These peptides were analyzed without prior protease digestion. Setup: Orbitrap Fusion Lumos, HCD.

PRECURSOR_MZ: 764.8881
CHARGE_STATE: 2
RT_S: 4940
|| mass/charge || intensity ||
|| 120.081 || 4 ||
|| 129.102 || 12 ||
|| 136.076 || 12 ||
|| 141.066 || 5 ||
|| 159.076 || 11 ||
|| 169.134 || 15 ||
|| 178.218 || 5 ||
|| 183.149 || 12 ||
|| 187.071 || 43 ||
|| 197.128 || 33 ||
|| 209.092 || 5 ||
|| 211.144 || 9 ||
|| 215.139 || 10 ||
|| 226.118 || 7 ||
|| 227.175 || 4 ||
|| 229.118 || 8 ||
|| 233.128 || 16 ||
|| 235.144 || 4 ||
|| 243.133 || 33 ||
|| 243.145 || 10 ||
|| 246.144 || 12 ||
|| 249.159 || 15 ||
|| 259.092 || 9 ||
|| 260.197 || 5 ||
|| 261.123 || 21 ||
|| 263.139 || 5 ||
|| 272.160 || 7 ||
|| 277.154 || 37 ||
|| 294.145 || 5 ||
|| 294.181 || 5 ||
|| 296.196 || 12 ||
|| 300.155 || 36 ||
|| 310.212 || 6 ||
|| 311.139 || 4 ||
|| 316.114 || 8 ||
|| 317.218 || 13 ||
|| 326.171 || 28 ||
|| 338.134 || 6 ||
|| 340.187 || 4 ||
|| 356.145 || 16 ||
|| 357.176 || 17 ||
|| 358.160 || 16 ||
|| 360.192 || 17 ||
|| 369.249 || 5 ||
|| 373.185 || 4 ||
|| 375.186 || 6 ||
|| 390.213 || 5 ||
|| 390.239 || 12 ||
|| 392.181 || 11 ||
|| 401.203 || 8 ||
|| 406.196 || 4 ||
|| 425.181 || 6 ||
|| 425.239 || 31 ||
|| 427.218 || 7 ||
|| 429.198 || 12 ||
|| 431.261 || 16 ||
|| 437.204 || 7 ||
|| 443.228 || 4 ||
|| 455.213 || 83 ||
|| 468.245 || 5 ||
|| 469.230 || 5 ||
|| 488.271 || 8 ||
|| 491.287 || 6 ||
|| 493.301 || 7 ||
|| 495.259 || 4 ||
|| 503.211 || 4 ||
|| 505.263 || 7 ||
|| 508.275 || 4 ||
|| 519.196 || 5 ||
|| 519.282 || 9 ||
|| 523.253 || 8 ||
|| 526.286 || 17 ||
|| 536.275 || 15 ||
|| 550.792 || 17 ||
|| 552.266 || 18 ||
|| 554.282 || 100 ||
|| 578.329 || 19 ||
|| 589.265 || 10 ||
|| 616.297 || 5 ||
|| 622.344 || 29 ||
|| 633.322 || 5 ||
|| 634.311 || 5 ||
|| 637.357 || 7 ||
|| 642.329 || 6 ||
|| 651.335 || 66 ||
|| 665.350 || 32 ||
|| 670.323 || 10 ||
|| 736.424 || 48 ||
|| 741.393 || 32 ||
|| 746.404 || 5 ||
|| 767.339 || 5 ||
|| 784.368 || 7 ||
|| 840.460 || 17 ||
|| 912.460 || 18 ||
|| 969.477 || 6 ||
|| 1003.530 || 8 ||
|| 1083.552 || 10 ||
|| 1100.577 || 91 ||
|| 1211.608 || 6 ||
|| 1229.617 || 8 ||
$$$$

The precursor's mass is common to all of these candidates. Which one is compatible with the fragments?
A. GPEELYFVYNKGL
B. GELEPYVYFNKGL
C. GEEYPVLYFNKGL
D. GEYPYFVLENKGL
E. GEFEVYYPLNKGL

(B)

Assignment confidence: near certain
Fragment assignments:
immonium F: 120.081
immonium Y: 136.076
a2: 159.076
b2: 187.071
a3: 272.160
b3: 300.155
y3: 317.218
int LEP: 340.187
int PYV: 360.192
int FNK: 390.213
a4: 401.203
int YFN: 425.181
b4: 429.198
y4: 431.261
int ELEP: 469.230
int PYVY: 523.253
y9++: 550.792
y5: 578.329
int PYVYF: 670.323
y6: 741.393
int PYVYFN: 784.368
y7: 840.460
y8: 1003.530
y9-NH3: 1083.552
y9: 1100.577
y10-H2O: 1211.608
y10: 1229.617